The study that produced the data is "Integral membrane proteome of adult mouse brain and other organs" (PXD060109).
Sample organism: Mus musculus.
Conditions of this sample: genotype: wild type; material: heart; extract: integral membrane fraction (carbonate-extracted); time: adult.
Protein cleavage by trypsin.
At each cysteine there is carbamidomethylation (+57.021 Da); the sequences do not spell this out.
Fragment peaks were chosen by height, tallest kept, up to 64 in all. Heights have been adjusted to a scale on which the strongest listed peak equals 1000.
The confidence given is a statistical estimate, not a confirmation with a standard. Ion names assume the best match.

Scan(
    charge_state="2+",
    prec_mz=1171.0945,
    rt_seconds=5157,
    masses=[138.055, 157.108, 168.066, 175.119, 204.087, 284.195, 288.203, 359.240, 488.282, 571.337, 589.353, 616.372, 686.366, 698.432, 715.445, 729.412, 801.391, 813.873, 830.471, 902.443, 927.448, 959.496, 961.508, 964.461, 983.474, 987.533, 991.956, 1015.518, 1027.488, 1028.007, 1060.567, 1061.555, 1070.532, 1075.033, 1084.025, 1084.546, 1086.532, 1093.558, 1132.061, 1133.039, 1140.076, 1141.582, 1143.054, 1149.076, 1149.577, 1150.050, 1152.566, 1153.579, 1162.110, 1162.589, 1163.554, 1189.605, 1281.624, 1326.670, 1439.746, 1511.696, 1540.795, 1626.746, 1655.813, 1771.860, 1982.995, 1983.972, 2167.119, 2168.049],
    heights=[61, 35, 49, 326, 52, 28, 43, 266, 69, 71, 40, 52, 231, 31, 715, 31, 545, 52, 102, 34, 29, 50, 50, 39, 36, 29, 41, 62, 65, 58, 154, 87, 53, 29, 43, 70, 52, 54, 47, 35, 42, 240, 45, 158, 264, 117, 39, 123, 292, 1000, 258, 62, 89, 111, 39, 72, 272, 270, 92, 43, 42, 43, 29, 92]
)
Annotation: [(157.108, "y1-H2O"), (175.119, "y1"), (284.195, "b3"), (288.203, "y2"), (359.240, "y3"), (488.282, "y4"), (571.337, "b5"), (616.372, "y5"), (686.366, "b6"), (715.445, "y6"), (801.391, "b7"), (813.873, "b14²⁺"), (830.471, "y7"), (902.443, "b8"), (927.448, "b16²⁺"), (983.474, "b17-NH3²⁺"), (987.533, "a9"), (1015.518, "b9"), (1027.488, "b18²⁺"), (1060.567, "y9"), (1075.033, "b19-H2O²⁺"), (1084.025, "b19²⁺"), (1152.566, "b10"), (1162.589, "parent-NH3²⁺"), (1189.605, "y10"), (1281.624, "b11"), (1326.670, "y11"), (1439.746, "y12"), (1511.696, "b13"), (1540.795, "y13"), (1626.746, "b14"), (1655.813, "y14")]
Ranked matches:
1. LGLMRDDTLHETEDVKEAIR [99%]
Mods: none
Precursor mass error: +0.0 ppm
Bonds covered: 15 of 19
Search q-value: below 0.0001
Protein: Cytochrome b-c1 complex subunit 7 (Uqcrb, Q9D855)
Residues whose order the peaks leave open: L1-L3, M4-R5, T12-E13